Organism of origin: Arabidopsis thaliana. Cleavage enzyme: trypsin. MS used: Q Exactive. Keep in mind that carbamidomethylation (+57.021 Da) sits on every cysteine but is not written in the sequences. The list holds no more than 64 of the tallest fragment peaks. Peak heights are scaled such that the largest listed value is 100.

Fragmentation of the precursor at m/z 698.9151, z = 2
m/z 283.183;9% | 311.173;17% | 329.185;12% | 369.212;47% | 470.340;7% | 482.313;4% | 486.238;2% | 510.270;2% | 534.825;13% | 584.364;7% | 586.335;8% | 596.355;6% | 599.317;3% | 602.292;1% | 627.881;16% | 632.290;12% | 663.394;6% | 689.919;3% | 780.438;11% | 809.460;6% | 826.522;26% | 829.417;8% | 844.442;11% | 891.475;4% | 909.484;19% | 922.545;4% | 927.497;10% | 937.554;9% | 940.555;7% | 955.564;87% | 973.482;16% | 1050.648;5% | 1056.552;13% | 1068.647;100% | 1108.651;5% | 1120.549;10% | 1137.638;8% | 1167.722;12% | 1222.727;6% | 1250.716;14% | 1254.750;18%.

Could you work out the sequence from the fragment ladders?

The uncharged mass of the precursor at m/z 698.9151 (2+) is 1395.816 Da.

y series, C-terminal residue first, counted from water plus a proton (19.018):
y 470.340: +451.322 = a gap that this step does not resolve
y 826.522: +356.182 = a gap that this step does not resolve
y 955.564: +129.042 = E
y 1068.647: +113.083 = L/I
y 1167.722: +99.075 = V
y 1254.750: +87.028 = S
What is left from the last y ion to MH+: 142.07 = a gap consistent with A + A

For the b series, read from the N-terminus and start from a proton (1.007):
b 329.185: +328.178 = a gap that this step does not resolve
b 927.497: +598.312 = a gap that this step does not resolve
b 1137.638: +210.141 = a gap that could be L/I + P
b 1250.716: +113.078 = L/I
The last b ion falls 128.10 short of MH+ minus water, which corresponds to K

Together the steps give {142.07}SVLE{356.182}{210.141}LK, with each open stretch written as its mass. Any L could be I.

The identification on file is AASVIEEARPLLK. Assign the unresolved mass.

142.07 = AA (calculated 142.074)
356.182 = EAR (calculated 356.181)
210.141 = PL (calculated 210.137)
Whole peptide: calculated 1395.809 Da, measured 1395.816.

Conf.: 99%
Explained peaks: 311.173 b4-H2O; 329.185 b4; 470.340 y4; 486.238 internal EEAR; 534.825 y9²⁺; 584.364 y10²⁺; 627.881 y11²⁺; 663.394 y12²⁺; 689.919 precursor-H2O²⁺; 826.522 y7; 909.484 b9-H2O; 927.497 b9; 937.554 y8-H2O; 955.564 y8; 1050.648 y9-H2O; 1068.647 y9; 1137.638 b11; 1167.722 y10; 1222.727 a12; 1250.716 b12; 1254.750 y11